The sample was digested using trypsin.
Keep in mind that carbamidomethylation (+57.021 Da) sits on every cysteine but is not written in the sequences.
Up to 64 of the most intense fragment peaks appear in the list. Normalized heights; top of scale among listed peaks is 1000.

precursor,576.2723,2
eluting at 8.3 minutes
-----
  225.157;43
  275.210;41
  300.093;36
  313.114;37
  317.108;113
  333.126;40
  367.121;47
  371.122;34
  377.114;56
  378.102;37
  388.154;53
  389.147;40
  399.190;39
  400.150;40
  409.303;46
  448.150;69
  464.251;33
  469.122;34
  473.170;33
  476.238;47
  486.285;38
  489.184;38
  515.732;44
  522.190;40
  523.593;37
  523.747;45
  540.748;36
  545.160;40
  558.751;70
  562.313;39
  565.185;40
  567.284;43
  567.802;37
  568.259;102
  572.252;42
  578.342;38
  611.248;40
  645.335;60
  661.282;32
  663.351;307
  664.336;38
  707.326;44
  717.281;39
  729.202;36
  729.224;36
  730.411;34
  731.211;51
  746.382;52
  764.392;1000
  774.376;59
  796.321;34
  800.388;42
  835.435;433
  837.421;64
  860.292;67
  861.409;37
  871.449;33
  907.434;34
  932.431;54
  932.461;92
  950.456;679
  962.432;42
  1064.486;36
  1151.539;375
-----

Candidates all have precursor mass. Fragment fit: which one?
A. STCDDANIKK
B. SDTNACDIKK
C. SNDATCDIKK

Candidate C. Ion types: b and y; matched: 2 for A, 4 for B and 9 for C.

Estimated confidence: 0.99
Fragment assignments:
275.21	y2
663.35	y5
764.39	y6
835.44	y7
950.46	y8
1064.49	y9
317.11	b3
388.15	b4
489.18	b5
486.29	y4-NH3
645.34	y5-H2O
746.38	y6-H2O
932.46	y8-H2O
523.75	y9-H2O^2
371.12	b4-NH3
860.29	b8-NH3
1151.54	precursor
377.11	int TCD
389.15	int CDI
448.15	int DATC